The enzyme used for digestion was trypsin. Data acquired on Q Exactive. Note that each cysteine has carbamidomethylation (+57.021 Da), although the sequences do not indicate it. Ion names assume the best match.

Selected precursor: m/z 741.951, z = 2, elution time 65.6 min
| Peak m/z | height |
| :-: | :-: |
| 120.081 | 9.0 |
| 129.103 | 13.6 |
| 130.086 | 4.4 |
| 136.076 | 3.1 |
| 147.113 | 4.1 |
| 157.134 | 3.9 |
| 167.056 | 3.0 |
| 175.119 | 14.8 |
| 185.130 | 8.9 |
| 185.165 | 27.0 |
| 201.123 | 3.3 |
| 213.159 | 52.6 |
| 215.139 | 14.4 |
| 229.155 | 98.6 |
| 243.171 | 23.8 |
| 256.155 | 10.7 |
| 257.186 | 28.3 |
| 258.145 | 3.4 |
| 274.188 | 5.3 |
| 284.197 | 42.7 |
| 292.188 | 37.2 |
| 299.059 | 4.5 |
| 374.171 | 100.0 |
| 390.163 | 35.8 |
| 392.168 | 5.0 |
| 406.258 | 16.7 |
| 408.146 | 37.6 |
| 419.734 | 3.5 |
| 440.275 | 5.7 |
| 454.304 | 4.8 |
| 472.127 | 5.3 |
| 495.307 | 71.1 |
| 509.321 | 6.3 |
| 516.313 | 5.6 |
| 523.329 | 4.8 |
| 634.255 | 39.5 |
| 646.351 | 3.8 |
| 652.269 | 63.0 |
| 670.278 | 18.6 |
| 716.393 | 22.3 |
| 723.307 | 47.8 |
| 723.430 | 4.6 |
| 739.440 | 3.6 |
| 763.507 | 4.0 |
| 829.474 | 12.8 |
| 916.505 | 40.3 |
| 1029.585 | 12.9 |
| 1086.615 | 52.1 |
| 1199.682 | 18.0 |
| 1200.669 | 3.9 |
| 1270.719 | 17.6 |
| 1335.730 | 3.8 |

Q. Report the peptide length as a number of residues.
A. Residues: 14.

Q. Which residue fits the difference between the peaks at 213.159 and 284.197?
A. The peaks are 71.038 apart, matching alanine (A) with residue mass 71.037.

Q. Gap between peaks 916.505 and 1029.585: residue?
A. The residue matching the gap of 113.080 is leucine or isoleucine (L/I), residue mass 113.084.

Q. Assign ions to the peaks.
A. b2 at 213.159, y10 at 1086.615, b3 at 284.197, y8 at 916.505, a2 at 185.165, y6 at 716.393, y11 at 1199.682, y12 at 1270.719, y1 at 175.119, y9 at 1029.585, y7 at 829.474, y4 at 516.313, y2 at 274.188, b5 at 454.304, int GLS at 258.145

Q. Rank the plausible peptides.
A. VLALGLSLAELEVR (99%)

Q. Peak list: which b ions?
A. b2, b3 and b5.

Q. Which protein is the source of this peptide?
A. Phosphoenolpyruvate carboxylase (ppc, Q1D3N4), residues 413 to 426.